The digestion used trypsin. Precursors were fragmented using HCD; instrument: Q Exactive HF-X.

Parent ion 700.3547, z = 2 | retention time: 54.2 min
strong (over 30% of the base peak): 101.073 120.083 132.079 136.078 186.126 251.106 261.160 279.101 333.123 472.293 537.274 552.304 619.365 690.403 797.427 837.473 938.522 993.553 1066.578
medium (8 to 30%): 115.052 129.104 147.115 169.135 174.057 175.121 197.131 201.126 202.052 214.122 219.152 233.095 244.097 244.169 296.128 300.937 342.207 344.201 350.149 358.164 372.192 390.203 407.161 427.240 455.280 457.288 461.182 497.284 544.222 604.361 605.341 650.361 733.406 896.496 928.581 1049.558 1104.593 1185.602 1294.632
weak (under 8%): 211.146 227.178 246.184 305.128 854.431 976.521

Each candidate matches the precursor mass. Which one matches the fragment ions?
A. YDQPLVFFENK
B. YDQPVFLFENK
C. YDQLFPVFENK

YDQPVFLFENK (B). Count of matched b and y ions: 8 for A, 10 for B and 7 for C.

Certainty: 99%
Ions assigned: 101.073 = imm Q; 120.083 = imm F; 129.104 = y(1)-H2O; 136.078 = imm Y; 147.115 = y(1); 251.106 = a(2); 261.160 = y(2); 279.101 = b(2); 344.201 = int PVF; 372.192 = y(3)-H2O; 390.203 = y(3); 407.161 = b(3); 457.288 = int PVFL; 497.284 = y(8)++; 537.274 = y(4); 552.304 = y(9)-H2O++; 604.361 = int PVFLF; 650.361 = y(5); 733.406 = int PVFLFE; 797.427 = y(6); 896.496 = y(7); 976.521 = y(8)-NH3; 993.553 = y(8); 1104.593 = y(9)-NH3